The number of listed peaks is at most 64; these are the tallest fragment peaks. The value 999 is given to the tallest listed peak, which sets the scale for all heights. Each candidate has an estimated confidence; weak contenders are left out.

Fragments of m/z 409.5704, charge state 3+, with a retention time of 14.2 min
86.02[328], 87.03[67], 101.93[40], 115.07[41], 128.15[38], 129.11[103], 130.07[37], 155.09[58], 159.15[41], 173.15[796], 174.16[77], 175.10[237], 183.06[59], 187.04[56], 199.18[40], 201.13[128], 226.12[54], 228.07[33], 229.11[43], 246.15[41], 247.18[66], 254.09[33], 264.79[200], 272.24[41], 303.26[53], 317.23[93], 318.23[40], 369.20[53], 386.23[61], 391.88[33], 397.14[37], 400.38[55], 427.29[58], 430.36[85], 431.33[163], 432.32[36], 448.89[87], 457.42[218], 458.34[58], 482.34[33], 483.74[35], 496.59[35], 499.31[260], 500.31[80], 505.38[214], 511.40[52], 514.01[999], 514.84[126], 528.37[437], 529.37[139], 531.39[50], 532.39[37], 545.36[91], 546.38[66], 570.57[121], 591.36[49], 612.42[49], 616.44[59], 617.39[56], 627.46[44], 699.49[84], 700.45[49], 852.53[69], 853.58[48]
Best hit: SLLNRDPQKR
Reliability: 0.99
Bond coverage: 7 of 9 | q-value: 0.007 | Source protein: Serine/threonine-protein kinase ROP18 (ROP18, Q2PAY2) | Position in protein: 510-519
Explained peaks: 86.02 [Imm-L/I] | 173.15 [a2] | 175.10 [y1] | 201.13 [b2] | 264.79 [y4(2+)] | 303.26 [y2] | 431.33 [y3] | 432.32 [y3+i] | 457.42 [y7(2+)] | 514.01 [y8(2+)] | 528.37 [y4] | 529.37 [y4+i] | 570.57 [y9(2+)] | 699.49 [b6] | 700.45 [b6+i]

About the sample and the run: Taxon: Toxoplasma gondii. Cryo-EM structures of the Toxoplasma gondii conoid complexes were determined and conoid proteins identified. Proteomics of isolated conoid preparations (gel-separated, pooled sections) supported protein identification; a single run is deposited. The proteins underwent trypsin digestion. Which instrument? Orbitrap Eclipse. The fragment scans are low resolution (about ±0.5 m/z).